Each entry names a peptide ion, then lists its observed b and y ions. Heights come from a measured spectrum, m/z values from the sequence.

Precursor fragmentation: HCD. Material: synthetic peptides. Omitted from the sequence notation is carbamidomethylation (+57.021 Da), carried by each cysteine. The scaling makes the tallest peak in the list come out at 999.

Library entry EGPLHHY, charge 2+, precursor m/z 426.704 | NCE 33
(182.081,769) "y(1)"
(187.071,50) "b(2)"
(284.124,40) "b(3)"
(285.145,40) "y(4)++"
(319.140,999) "y(2)"
(333.672,460) "y(5)++"
(336.167,50) "b(6)++"
(362.182,330) "y(6)++"
(456.199,549) "y(3)"
(534.267,60) "b(5)"
(569.283,300) "y(4)"
(666.336,160) "y(5)"
(671.326,70) "b(6)"
(723.357,110) "y(6)"

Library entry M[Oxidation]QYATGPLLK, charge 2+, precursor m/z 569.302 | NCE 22
(147.113,140) "y(1)"
(260.197,90) "y(2)"
(276.101,749) "b(2)"
(439.165,390) "b(3)"
(470.334,80) "y(4)"
(495.785,20) "y(9)++"
(510.202,170) "b(4)"
(527.355,320) "y(5)"
(611.249,60) "b(5)"
(628.403,420) "y(6)"
(668.271,30) "b(6)"
(699.440,669) "y(7)"
(862.503,999) "y(8)"
(878.408,40) "b(8)"
(990.562,80) "y(9)"
(991.492,80) "b(9)"

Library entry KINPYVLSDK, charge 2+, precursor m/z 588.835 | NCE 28
(147.113,160) "y(1)"
(242.186,140) "b(2)"
(262.140,140) "y(2)"
(349.172,220) "y(3)"
(356.229,180) "b(3)"
(411.224,60) "y(7)++"
(462.256,240) "y(4)"
(468.245,50) "y(8)++"
(561.324,120) "y(5)"
(616.345,40) "b(5)"
(715.414,130) "b(6)"
(724.388,80) "y(6)"
(821.440,819) "y(7)"
(828.498,100) "b(7)"
(915.530,50) "b(8)"
(935.483,999) "y(8)"
(1030.557,140) "b(9)"
(1048.567,420) "y(9)"

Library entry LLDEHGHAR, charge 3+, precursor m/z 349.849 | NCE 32
(175.119,200) "y(1)"
(246.156,120) "y(2)"
(289.151,609) "y(5)++"
(353.673,150) "y(6)++"
(383.215,190) "y(3)"
(411.186,290) "y(7)++"
(440.236,999) "y(4)"
(467.728,100) "y(8)++"
(577.295,330) "y(5)"
(706.338,140) "y(6)"
(821.365,110) "y(7)"

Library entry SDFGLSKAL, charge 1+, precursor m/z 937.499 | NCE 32
(203.066,70) "b(2)"
(331.234,509) "y(3)"
(350.135,200) "b(3)"
(407.156,999) "b(4)"
(418.266,539) "y(4)"
(520.240,470) "b(5)"
(531.350,60) "y(5)"
(588.372,130) "y(6)"
(607.272,260) "b(6)"
(806.404,739) "b(8)"

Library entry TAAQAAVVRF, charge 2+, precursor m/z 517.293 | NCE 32
(166.086,10) "y(1)"
(173.092,559) "b(2)"
(244.129,150) "b(3)"
(322.187,90) "y(2)"
(372.188,60) "b(4)"
(395.732,20) "y(7)++"
(421.256,170) "y(3)"
(443.225,40) "b(5)"
(514.262,20) "b(6)"
(520.324,210) "y(4)"
(591.361,569) "y(5)"
(662.398,999) "y(6)"
(790.457,390) "y(7)"
(861.494,480) "y(8)"
(932.531,40) "y(9)"

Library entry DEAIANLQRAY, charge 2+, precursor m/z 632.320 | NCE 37
(182.081,40) "y(1)"
(245.077,999) "b(2)"
(253.118,20) "y(2)"
(316.114,490) "b(3)"
(409.219,90) "y(3)"
(429.198,30) "b(4)"
(537.278,120) "y(4)"
(650.362,90) "y(5)"
(764.405,190) "y(6)"
(835.442,460) "y(7)"
(948.526,100) "y(8)"
(1019.563,60) "y(9)"

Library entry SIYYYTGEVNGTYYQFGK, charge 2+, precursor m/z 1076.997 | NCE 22
(147.113,30) "y(1)"
(201.123,110) "b(2)"
(204.134,260) "y(2)"
(351.203,320) "y(3)"
(364.187,529) "b(3)"
(479.261,220) "y(4)"
(527.250,340) "b(4)"
(642.325,330) "y(5)"
(690.313,170) "b(5)"
(732.344,80) "y(13)++"
(791.361,170) "b(6)"
(805.388,210) "y(6)"
(813.875,150) "y(14)++"
(848.383,40) "b(7)"
(895.407,460) "y(15)++"
(906.436,90) "y(7)"
(963.457,330) "y(8)"
(976.939,519) "y(16)++"
(977.425,240) "b(8)"
(1076.494,559) "b(9)"
(1077.500,939) "y(9)"
(1176.568,519) "y(10)"
(1190.536,50) "b(10)"
(1247.558,40) "b(11)"
(1305.611,220) "y(11)"
(1348.606,60) "b(12)"
(1362.632,909) "y(12)"
(1463.680,999) "y(13)"
(1511.669,30) "b(13)"
(1626.743,599) "y(14)"
(1674.732,50) "b(14)"
(1789.807,150) "y(15)"
(1802.791,50) "b(15)"
(1949.859,60) "b(16)"
(1952.870,30) "y(16)"

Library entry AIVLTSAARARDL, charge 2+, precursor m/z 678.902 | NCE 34
(185.128,928) "b(2)"
(284.197,714) "b(3)"
(397.281,107) "b(4)"
(474.267,107) "y(4)"
(480.765,71) "y(9)++"
(498.329,36) "b(5)"
(537.307,107) "y(10)++"
(555.841,250) "b(11)++"
(586.841,285) "y(11)++"
(613.354,999) "b(12)++"
(643.383,71) "y(12)++"
(859.474,71) "y(8)"
(883.536,36) "b(9)"
(960.522,143) "y(9)"
(1073.606,71) "y(10)"
(1172.675,71) "y(11)"

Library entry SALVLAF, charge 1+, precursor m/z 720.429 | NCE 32
(159.076,140) "b(2)"
(166.086,90) "y(1)"
(237.123,80) "y(2)"
(272.160,999) "b(3)"
(371.229,639) "b(4)"
(484.313,120) "b(5)"
(555.350,50) "b(6)"

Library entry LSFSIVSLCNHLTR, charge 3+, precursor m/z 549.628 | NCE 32
(175.119,160) "y(1)"
(201.123,619) "b(2)"
(276.167,160) "y(2)"
(348.192,100) "b(3)"
(389.251,120) "y(3)"
(400.695,70) "y(6)++"
(435.224,80) "b(4)"
(457.237,190) "y(7)++"
(500.753,549) "y(8)++"
(526.310,100) "y(4)"
(550.287,999) "y(9)++"
(606.830,230) "y(10)++"
(640.353,180) "y(5)"
(650.346,350) "y(11)++"
(723.880,180) "y(12)++"
(767.396,180) "y(13)++"
(800.383,450) "y(6)"
(913.467,280) "y(7)"
(1000.499,879) "y(8)"
(1099.568,400) "y(9)"
(1212.652,30) "y(10)"
(1299.684,30) "y(11)"

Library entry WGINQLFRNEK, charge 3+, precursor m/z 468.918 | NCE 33
(147.113,160) "y(1)"
(244.108,90) "b(2)"
(276.155,30) "y(2)"
(347.188,30) "y(5)++"
(357.192,40) "b(3)"
(390.198,50) "y(3)"
(403.730,40) "y(6)++"
(467.759,70) "y(7)++"
(471.235,90) "b(4)"
(524.780,450) "y(8)++"
(546.299,110) "y(4)"
(581.322,160) "y(9)++"
(599.294,10) "b(5)"
(609.833,999) "y(10)++"
(629.820,10) "b(10)++"
(693.368,390) "y(5)"
(806.452,250) "y(6)"
(934.510,110) "y(7)"
(1048.553,140) "y(8)"

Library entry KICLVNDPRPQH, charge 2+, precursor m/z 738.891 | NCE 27
(156.077,70) "y(1)"
(242.186,10) "b(2)"
(381.188,30) "y(3)"
(402.217,30) "b(3)"
(515.301,30) "b(4)"
(614.369,50) "b(5)"
(618.301,80) "y(10)++"
(634.342,999) "y(5)"
(661.356,10) "b(11)++"
(674.843,40) "y(11)++"
(728.412,20) "b(6)"
(749.369,20) "y(6)"
(843.439,529) "b(7)"
(863.412,70) "y(7)"
(962.480,50) "y(8)"
(1075.564,30) "y(9)"
(1096.593,10) "b(9)"
(1235.595,50) "y(10)"

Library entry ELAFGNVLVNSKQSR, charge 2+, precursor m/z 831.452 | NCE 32
(175.119,70) "y(1)"
(243.134,320) "b(2)"
(262.151,70) "y(2)"
(314.171,300) "b(3)"
(390.210,140) "y(3)"
(461.239,30) "b(4)"
(466.270,70) "y(8)++"
(518.305,70) "y(4)"
(572.825,80) "y(10)++"
(601.336,170) "y(11)++"
(605.337,140) "y(5)"
(632.304,20) "b(6)"
(674.870,260) "y(12)++"
(710.389,250) "y(13)++"
(719.379,529) "y(6)"
(731.372,90) "b(7)"
(766.931,30) "y(14)++"
(818.448,649) "y(7)"
(931.532,999) "y(8)"
(1030.600,300) "y(9)"
(1144.643,230) "y(10)"
(1201.665,639) "y(11)"
(1348.733,230) "y(12)"
(1419.770,130) "y(13)"